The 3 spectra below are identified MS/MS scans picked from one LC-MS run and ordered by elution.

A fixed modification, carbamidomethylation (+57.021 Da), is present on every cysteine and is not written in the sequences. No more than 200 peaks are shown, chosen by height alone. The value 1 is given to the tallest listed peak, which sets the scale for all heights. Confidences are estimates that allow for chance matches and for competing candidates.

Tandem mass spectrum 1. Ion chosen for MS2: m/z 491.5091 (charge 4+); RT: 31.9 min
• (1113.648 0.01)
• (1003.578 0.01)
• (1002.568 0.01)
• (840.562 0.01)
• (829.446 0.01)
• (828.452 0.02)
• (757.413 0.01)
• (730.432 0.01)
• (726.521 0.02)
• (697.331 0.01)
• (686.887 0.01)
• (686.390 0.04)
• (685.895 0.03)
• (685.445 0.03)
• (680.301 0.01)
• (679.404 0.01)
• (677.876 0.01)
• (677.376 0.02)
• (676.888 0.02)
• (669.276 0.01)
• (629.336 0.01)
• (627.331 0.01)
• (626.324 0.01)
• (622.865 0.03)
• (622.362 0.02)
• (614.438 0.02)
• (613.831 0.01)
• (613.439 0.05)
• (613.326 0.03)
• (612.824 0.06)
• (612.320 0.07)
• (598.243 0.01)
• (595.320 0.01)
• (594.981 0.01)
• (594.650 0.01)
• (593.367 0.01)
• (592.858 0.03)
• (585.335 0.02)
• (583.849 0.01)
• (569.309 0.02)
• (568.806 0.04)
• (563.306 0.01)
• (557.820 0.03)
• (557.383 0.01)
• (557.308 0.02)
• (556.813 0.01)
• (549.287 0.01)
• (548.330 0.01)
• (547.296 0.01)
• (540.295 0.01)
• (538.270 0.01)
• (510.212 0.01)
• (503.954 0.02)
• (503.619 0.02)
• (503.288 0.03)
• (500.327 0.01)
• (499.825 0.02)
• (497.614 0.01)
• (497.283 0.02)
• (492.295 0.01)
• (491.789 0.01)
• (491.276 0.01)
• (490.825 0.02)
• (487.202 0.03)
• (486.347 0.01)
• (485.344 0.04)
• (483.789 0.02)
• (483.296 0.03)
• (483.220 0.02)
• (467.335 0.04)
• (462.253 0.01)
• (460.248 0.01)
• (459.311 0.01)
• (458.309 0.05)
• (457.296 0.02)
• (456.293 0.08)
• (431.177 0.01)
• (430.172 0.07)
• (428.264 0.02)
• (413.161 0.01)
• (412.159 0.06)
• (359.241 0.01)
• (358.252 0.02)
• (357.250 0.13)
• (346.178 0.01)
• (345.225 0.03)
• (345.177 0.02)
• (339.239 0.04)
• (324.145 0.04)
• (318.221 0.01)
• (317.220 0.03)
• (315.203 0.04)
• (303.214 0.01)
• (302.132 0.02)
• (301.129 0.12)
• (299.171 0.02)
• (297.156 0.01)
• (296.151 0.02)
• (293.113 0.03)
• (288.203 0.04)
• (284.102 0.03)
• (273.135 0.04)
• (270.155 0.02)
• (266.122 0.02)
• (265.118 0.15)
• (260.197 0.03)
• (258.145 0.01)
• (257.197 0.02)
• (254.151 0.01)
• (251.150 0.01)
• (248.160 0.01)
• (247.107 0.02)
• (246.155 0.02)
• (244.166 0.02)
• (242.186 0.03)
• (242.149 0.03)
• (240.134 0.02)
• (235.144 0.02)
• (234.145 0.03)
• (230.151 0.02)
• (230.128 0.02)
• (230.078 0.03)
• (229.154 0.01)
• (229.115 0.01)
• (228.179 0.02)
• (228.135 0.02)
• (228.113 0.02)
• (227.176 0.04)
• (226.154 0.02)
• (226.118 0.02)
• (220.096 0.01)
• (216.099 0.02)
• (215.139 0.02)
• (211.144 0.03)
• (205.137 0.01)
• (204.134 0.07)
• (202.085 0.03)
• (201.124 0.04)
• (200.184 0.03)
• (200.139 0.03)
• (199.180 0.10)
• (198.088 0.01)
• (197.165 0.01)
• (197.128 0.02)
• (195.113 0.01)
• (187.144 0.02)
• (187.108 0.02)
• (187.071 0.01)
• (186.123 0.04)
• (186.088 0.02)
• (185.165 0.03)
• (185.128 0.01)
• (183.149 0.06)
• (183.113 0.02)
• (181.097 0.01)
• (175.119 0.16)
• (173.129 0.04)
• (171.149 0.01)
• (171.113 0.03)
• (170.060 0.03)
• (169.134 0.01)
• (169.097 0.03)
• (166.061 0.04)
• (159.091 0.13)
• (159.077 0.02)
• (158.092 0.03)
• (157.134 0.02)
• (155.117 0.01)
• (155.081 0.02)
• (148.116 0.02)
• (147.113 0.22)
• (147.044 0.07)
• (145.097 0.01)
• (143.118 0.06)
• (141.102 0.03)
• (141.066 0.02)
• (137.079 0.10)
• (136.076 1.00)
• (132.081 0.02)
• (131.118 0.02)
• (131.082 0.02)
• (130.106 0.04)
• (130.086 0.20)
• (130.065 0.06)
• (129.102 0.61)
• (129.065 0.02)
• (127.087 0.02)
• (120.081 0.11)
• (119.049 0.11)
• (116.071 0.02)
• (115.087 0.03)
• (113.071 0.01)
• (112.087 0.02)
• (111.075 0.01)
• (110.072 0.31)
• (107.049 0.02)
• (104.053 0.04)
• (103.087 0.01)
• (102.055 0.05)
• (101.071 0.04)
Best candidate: YEYHWADGTNIKKPIK (0.99)
Fragment ions: 136.076: imm. Y | 129.102: y1-H2O | 110.072: imm. H | 147.113: y1 | 130.086: y1-NH3 | 265.118: a2 | 159.091: imm. W | 357.250: y3 | 137.079: imm. Y isotope | 430.172: internal EYH | 412.159: internal EYH-H2O | 613.439: y5 | 102.055: imm. E | 686.390: y12 2+ isotope | 467.335: y4-H2O | 485.344: y4 | 130.106: y1-H2O isotope | 339.239: y3-H2O | 685.895: y12 2+ | 503.288: y13 3+ | 293.113: b2 | 592.858: y11 2+ | 242.186: y2-H2O | 260.197: y2 | 358.252: y3 isotope | 499.825: y9 2+ | 266.122: a2 isotope | 503.619: y13 3+ isotope | 614.438: y5 isotope | 726.521: y6 | 148.116: y1 isotope | 503.954: y13 3+ 2nd isotope | 676.888: y12-H2O 2+ | 677.376: y12-NH3 2+ | 500.327: y9 2+ isotope | 413.161: internal EYH-H2O isotope | 548.330: y10-H2O 2+ | 431.177: internal EYH isotope | 583.849: y11-H2O 2+ | 686.887: y12 2+ 2nd isotope | 111.075: imm. H isotope | 510.212: internal HWAD | 677.876: y12-NH3 2+ isotope | 840.562: y7 | 486.347: y4 isotope

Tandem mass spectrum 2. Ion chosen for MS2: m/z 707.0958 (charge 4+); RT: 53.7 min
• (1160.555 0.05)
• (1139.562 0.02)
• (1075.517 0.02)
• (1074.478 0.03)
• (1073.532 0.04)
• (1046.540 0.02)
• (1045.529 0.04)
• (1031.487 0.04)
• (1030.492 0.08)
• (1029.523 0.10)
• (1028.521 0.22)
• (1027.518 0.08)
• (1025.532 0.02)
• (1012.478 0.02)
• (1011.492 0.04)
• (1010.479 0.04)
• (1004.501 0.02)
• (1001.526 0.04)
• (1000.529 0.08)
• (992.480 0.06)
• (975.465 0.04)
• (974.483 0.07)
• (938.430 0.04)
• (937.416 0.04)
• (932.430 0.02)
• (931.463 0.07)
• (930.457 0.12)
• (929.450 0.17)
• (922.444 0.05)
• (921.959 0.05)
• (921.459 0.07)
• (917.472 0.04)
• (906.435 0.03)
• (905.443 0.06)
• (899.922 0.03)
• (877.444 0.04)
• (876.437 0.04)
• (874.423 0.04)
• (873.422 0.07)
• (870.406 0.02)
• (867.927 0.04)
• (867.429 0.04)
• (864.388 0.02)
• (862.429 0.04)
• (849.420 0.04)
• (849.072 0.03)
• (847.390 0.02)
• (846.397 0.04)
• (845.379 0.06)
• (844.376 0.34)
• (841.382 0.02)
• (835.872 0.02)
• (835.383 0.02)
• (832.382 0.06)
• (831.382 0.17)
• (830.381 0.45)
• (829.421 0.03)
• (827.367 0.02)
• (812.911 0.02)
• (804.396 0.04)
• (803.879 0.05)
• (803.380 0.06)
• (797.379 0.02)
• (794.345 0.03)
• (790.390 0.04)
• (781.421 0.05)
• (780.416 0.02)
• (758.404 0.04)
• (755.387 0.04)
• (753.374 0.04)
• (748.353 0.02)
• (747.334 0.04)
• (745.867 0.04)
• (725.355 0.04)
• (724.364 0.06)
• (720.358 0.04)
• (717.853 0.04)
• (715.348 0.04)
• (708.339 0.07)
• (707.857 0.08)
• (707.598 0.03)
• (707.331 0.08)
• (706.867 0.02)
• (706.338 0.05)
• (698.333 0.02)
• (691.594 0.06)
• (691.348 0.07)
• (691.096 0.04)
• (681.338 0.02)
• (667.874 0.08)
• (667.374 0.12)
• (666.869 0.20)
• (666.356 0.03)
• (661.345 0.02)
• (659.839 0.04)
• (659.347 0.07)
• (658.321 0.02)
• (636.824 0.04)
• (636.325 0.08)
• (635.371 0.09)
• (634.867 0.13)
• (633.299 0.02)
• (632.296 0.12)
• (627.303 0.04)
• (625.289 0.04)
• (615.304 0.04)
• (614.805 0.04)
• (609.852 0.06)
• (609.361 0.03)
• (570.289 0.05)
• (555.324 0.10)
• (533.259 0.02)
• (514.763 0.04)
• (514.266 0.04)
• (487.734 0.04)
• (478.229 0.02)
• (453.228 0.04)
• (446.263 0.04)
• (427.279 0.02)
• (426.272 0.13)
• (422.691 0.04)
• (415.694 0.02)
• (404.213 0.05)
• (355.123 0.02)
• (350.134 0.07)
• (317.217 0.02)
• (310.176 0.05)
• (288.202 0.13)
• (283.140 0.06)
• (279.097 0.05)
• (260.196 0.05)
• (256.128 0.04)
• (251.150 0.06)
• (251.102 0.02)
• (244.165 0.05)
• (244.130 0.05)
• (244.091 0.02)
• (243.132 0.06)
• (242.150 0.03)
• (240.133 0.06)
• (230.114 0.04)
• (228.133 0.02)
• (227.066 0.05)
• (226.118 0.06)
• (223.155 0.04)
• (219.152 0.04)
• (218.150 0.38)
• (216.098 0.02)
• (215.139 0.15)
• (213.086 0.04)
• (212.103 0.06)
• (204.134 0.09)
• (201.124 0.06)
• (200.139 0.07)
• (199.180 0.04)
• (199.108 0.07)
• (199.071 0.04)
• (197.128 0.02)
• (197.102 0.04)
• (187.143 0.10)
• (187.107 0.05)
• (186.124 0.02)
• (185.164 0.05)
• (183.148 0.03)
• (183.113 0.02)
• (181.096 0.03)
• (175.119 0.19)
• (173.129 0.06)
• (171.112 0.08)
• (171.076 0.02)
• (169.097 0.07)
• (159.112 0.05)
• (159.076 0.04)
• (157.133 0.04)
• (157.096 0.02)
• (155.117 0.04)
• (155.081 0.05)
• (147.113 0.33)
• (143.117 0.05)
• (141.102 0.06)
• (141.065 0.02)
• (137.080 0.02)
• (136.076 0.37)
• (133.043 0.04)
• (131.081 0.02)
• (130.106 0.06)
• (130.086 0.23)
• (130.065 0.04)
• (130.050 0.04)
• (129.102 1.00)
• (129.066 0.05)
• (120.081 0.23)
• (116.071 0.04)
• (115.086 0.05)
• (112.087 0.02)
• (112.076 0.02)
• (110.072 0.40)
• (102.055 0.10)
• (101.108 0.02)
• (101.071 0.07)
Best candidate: GRVIECDVVKDYAFVHM(ox)EKEADAK (0.90)
Fragment ions: 129.102: y1-H2O | 830.381: b7 | 110.072: imm. H | 218.150: y2 | 136.076: imm. Y | 147.113: y1 | 130.086: y1-NH3 | 120.081: imm. F | 1028.521: b9 | 929.450: b8 | 831.382: b7 isotope | 930.457: b8 isotope | 1029.523: b9 isotope | 555.324: b5 | 102.055: imm. E | 636.325: b11 2+ | 1000.529: a9 | 200.139: y2-H2O | 350.134: internal DYA | 931.463: b8 2nd isotope | 691.348: parent-CH4SO 4+ isotope | 803.380: y14-CH4SO 2+ | 201.124: y2-NH3 | 691.594: parent-CH4SO 4+ 2nd isotope | 832.382: b7 2nd isotope | 803.879: y14-CH4SO 2+ isotope | 404.213: y4 | 867.429: b15-H2O 2+ | 219.152: y2 isotope | 133.043: imm. C(cam) | 867.927: b15-H2O 2+ isotope | 1011.492: b9-NH3 | 197.102: b2-NH3 | 753.374: b13 2+ | 636.824: b11 2+ isotope | 1001.526: a9 isotope | 876.437: b15 2+ | 790.390: y7 | 691.096: parent-CH4SO 4+ | 514.763: b9 2+ | 717.853: b12 2+ | 715.348: b6 | 1074.478: y9 | 415.694: b7 2+ | 698.333: b6-NH3 | 478.229: internal KDYA | 835.383: y14 2+ | 661.345: y6 | 101.108: imm. K | 533.259: y5 | 112.087: imm. R-NH3 | 137.080: imm. Y isotope

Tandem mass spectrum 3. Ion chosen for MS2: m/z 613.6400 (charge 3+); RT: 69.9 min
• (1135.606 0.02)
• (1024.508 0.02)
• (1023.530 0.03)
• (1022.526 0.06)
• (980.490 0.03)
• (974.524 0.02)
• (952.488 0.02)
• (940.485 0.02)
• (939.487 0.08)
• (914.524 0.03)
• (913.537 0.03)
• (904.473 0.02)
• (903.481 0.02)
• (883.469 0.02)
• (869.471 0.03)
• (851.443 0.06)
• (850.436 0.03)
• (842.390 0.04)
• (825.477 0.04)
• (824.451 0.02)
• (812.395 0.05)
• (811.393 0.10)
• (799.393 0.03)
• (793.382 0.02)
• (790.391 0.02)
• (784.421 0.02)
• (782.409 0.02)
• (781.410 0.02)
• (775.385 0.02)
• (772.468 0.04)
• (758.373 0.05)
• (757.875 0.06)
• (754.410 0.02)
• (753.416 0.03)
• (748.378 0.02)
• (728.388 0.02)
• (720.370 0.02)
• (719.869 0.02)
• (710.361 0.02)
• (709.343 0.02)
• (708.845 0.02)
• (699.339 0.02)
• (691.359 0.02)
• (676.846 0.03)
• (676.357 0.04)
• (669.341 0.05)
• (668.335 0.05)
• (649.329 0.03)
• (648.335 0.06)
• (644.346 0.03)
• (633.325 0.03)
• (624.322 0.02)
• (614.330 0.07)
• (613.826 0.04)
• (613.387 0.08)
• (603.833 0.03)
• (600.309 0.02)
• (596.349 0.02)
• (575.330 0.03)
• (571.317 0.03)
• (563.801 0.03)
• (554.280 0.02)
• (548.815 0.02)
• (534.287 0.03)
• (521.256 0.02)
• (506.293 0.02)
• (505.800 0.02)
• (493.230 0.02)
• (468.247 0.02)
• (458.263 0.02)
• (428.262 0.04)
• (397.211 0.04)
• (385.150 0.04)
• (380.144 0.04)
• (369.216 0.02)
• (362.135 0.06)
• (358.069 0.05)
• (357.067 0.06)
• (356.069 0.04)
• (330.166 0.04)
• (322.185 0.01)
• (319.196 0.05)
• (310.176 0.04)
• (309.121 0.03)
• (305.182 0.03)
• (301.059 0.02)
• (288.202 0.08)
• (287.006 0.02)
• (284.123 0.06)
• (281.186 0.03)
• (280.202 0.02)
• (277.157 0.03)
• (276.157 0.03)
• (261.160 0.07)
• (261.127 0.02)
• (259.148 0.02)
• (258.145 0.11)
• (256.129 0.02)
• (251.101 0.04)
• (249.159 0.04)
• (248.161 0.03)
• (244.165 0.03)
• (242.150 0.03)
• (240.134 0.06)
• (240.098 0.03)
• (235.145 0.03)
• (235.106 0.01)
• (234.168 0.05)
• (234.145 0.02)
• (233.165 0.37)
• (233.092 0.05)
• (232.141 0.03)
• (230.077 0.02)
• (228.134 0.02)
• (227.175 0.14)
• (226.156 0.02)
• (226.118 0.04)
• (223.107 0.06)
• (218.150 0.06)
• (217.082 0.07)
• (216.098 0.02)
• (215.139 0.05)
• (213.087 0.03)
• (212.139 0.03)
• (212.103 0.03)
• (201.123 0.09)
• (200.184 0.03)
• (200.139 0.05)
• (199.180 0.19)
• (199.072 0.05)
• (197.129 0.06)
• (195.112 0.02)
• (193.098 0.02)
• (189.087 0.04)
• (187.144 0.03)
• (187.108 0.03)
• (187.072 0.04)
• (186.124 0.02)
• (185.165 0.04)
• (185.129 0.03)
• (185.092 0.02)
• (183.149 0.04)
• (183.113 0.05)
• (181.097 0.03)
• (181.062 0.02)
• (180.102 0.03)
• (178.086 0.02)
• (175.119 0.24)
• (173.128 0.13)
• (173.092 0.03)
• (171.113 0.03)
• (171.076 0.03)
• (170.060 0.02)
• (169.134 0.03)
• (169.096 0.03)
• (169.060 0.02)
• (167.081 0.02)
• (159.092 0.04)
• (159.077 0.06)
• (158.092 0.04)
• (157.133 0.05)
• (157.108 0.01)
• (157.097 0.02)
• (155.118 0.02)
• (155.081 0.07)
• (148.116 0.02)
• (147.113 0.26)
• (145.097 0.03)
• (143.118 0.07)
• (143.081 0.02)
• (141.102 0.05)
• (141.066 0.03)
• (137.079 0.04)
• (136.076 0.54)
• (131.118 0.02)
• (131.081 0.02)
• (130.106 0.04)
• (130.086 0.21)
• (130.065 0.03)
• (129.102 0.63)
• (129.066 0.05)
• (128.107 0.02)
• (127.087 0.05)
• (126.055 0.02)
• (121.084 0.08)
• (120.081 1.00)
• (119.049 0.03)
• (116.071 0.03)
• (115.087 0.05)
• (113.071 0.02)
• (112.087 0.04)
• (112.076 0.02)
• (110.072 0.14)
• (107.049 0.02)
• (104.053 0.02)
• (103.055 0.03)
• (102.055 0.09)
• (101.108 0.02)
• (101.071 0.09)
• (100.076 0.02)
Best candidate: FLYSELM(ox)KYNSQTAK (0.99)
Fragment ions: 120.081: imm. F | 129.102: y1-H2O | 136.076: imm. Y | 233.165: a2 | 147.113: y1 | 130.086: y1-NH3 | 811.393: y7 | 102.055: imm. E | 101.071: imm. Q | 201.123: y2-NH3 | 121.084: imm. F isotope | 939.487: y8 | 261.160: b2 | 362.135: internal YSE-H2O | 218.150: y2 | 648.335: y6 | 1022.526: y9-CH4SO | 812.395: y7 isotope | 319.196: y3 | 200.139: y2-H2O | 234.168: a2 isotope | 137.079: imm. Y isotope | 380.144: internal YSE | 330.166: internal SEL | 130.106: y1-H2O isotope | 1023.530: y9-CH4SO isotope | 534.287: y5 | 793.382: y7-H2O | 1135.606: y10-CH4SO | 940.485: y8 isotope | 699.339: y12-H2O 2+ | 600.309: y10 2+ | 493.230: internal LYSE | 148.116: y1 isotope | 101.108: imm. K | 104.053: imm. M

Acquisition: Sample: Homo sapiens. The sample: material: peripheral blood mononuclear cells; treatment: untreated control; extract: nuclear proteins; method: Q Exactive LC-MS/MS. Peptides were produced with trypsin as the protease. Fragment ions were generated by HCD.